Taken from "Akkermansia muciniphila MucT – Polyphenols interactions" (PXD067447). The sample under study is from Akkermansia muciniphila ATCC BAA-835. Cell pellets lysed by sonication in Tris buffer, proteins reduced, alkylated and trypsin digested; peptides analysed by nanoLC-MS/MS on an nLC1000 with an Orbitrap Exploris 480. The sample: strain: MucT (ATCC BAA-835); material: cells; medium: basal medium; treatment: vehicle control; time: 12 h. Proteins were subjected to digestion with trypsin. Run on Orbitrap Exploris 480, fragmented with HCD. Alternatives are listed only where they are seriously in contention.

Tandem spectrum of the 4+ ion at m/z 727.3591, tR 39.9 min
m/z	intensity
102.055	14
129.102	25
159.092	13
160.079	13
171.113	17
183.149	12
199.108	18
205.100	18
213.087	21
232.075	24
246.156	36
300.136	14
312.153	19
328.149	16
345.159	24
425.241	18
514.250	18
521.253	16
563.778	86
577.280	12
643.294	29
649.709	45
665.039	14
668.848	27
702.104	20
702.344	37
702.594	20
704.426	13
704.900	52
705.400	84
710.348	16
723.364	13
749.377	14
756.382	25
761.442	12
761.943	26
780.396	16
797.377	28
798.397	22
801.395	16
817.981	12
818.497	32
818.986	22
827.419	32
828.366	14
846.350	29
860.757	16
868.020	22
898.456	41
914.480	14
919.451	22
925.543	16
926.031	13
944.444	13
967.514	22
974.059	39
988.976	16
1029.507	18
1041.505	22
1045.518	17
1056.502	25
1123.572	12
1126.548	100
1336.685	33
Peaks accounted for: y5 at 710.348; y6 +S at 797.377; y7 +F at 944.444; y8 +P at 1041.505; y8^2 at 521.253; y15^2 at 988.976; y18^2 +GVI at 1123.572; y18^3 at 749.377; y19^3 +F at 798.397; b2 +TP at 199.108; b3 +E at 328.149; y1-H2O at 129.102; b5-H2O at 643.294; a2 at 171.113; imm. E at 102.055; imm. W at 159.092
Candidate: TPEWFGVIDSWKKQYPFSYEDRK
ID confidence: probable
Lower-ranked matches: -
Precursor error: -0.1 ppm
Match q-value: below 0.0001
Order not shown by the fragments: T1-P2, G6-I8, D9-Y15, Y19-K23